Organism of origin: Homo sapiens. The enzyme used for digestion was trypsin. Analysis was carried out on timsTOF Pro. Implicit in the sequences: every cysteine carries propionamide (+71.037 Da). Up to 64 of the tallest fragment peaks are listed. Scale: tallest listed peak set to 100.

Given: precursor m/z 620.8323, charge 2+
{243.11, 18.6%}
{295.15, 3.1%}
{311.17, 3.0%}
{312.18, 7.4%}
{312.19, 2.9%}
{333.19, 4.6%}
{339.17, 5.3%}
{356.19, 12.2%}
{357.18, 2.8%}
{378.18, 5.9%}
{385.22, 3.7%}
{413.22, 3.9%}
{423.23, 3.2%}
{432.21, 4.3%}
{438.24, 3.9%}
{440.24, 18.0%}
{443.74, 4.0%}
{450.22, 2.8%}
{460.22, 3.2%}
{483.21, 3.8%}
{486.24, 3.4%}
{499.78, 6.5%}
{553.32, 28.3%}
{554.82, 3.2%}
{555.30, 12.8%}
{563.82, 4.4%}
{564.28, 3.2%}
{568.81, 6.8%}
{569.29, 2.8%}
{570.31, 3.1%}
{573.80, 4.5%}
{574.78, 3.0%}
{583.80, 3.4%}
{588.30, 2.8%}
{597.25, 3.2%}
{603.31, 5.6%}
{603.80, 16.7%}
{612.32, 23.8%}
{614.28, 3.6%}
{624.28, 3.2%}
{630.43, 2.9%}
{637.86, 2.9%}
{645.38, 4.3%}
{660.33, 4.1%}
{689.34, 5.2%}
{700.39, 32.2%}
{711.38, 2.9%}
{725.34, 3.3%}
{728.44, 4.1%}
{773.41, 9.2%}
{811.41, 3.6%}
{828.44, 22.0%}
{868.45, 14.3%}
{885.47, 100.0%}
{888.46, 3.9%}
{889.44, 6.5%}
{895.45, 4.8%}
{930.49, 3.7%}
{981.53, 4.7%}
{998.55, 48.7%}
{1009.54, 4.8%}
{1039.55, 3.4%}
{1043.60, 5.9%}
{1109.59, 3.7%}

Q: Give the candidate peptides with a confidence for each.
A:
1. NQLGQFLQHR [0.99]

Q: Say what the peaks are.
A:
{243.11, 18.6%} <b2>
{295.15, 3.1%} <y2-17>
{311.17, 3.0%} <none>
{312.18, 7.4%} <y2>
{312.19, 2.9%} <none>
{333.19, 4.6%} <none>
{339.17, 5.3%} <b3-17>
{356.19, 12.2%} <b3>
{357.18, 2.8%} <none>
{378.18, 5.9%} <none>
{385.22, 3.7%} <a4>
{413.22, 3.9%} <b4>
{423.23, 3.2%} <none>
{432.21, 4.3%} <none>
{438.24, 3.9%} <none>
{440.24, 18.0%} <y3>
{443.74, 4.0%} <none>
{450.22, 2.8%} <none>
{460.22, 3.2%} <none>
{483.21, 3.8%} <none>
{486.24, 3.4%} <none>
{499.78, 6.5%} <y8(2+)>
{553.32, 28.3%} <y4>
{554.82, 3.2%} <none>
{555.30, 12.8%} <y9-17(2+)>
{563.82, 4.4%} <none>
{564.28, 3.2%} <none>
{568.81, 6.8%} <none>
{569.29, 2.8%} <none>
{570.31, 3.1%} <none>
{573.80, 4.5%} <none>
{574.78, 3.0%} <none>
{583.80, 3.4%} <none>
{588.30, 2.8%} <none>
{597.25, 3.2%} <none>
{603.31, 5.6%} <none>
{603.80, 16.7%} <none>
{612.32, 23.8%} <p-17(2+)>
{614.28, 3.6%} <none>
{624.28, 3.2%} <none>
{630.43, 2.9%} <none>
{637.86, 2.9%} <none>
{645.38, 4.3%} <none>
{660.33, 4.1%} <none>
{689.34, 5.2%} <none>
{700.39, 32.2%} <y5>
{711.38, 2.9%} <none>
{725.34, 3.3%} <none>
{728.44, 4.1%} <none>
{773.41, 9.2%} <none>
{811.41, 3.6%} <y6-17>
{828.44, 22.0%} <y6>
{868.45, 14.3%} <y7-17>
{885.47, 100.0%} <y7>
{888.46, 3.9%} <none>
{889.44, 6.5%} <none>
{895.45, 4.8%} <none>
{930.49, 3.7%} <none>
{981.53, 4.7%} <y8-17>
{998.55, 48.7%} <y8>
{1009.54, 4.8%} <none>
{1039.55, 3.4%} <none>
{1043.60, 5.9%} <none>
{1109.59, 3.7%} <y9-17>

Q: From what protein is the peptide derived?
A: AP-2 complex subunit alpha-1 (AP2A1, O95782), residues 332 to 341; the same sequence is also encoded elsewhere (other genes: 1).